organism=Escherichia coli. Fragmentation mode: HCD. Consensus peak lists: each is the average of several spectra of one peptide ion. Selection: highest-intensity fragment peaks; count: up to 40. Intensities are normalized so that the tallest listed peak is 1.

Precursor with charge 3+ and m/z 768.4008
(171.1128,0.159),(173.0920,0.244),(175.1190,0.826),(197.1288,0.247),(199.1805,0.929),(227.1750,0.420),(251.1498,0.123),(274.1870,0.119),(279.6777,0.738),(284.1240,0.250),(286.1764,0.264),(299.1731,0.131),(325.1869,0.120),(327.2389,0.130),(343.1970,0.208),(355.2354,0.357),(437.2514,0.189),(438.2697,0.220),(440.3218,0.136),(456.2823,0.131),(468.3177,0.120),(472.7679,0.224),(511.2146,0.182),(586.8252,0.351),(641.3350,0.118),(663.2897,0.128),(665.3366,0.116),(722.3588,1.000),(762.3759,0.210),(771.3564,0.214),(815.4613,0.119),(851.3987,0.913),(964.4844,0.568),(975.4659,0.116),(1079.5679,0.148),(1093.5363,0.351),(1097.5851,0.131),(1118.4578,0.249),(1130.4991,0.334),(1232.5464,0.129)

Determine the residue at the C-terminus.
It is arginine (R).

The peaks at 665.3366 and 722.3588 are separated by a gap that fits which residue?
It works out to 57.0222, which fits glycine (G) (residue mass 57.0215).

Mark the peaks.
175.1190	y1+ +R
274.1870	y2+ +V
437.2514	y3+ +Y
665.3366	y5+ +NN
722.3588	y6+ +G
851.3987	y7+ +E
964.4844	y8+ +I
1093.5363	y9+ +E
227.1750	b2+ +II
355.2354	b4+ +AG
468.3177	b5+ +I
1097.5851	b12+
1079.5679	b12-H2O+
199.1805	a2+
327.2389	a4+
440.3218	a5+
171.1128	internal-GI
284.1240	internal-PAD
343.1970	internal-AGIT

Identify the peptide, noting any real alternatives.
IIAGITPADSGTLEIEGNNYVR (firm, 99%)

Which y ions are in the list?
y1, y2, y3, y5, y6, y7, y8 and y9.

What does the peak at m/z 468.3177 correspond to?
Assignment for m/z 468.3177: b5+, i.e. the first 5 residues (IIAGI), charge 1+.

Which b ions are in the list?
b2, b4, b5 and b12.